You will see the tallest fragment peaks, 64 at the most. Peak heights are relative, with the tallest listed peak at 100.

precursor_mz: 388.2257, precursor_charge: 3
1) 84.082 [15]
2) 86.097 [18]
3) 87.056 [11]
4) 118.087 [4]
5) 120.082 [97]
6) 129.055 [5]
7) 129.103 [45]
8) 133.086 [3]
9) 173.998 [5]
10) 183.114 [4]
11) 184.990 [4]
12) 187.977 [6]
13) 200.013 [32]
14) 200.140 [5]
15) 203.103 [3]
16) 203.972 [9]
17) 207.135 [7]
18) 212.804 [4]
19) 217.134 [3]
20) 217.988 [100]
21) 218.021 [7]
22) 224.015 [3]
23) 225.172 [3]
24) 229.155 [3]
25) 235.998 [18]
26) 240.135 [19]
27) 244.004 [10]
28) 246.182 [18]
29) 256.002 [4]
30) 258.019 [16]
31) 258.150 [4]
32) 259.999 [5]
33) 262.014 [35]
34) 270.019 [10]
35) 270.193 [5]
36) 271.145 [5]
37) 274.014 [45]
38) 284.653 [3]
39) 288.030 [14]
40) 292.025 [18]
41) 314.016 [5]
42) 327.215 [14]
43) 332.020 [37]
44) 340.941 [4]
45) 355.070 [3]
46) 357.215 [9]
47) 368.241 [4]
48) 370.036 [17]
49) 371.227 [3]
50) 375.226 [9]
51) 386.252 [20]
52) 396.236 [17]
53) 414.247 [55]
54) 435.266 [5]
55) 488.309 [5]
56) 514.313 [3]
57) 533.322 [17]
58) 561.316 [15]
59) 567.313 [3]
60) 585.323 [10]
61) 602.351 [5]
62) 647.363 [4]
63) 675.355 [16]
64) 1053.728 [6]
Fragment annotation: Imm-K-NH3 = 84.082, Imm-L/I = 86.097, Imm-N = 87.056, y1 = 118.087, Imm-F = 120.082, y2-NH3 = 229.155, y2 = 246.182, b2 = 270.193, b3 = 327.215, y3-H2O = 357.215, y3 = 375.226, a4 = 386.252, b4-H2O = 396.236, b4 = 414.247, y4 = 488.309, a5 = 533.322, b5 = 561.316, y5-NH3 = 585.323, y5 = 602.351, a6 = 647.363, b6 = 675.355
Match: RLGSFNLEKV
How sure: almost certain
PTMs: none; Calculated monoisotopic mass: 1161.6506 Da; Error: +4.0 ppm; Explained intensity: 40%; Backbone bonds with an ion: 8 of 9; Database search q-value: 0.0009; Protein match: DNA repair protein XRCC4 (XRCC4, Q13426); Residues: 107-116; Measured neutral mass: 1161.655 Da; Residues whose order the peaks leave open: R1-L2

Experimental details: The biological material was derived from Homo sapiens. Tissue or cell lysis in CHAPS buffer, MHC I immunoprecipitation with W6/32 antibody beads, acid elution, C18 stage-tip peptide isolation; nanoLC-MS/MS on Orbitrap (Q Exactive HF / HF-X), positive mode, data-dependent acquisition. The samples were not digested with a protease.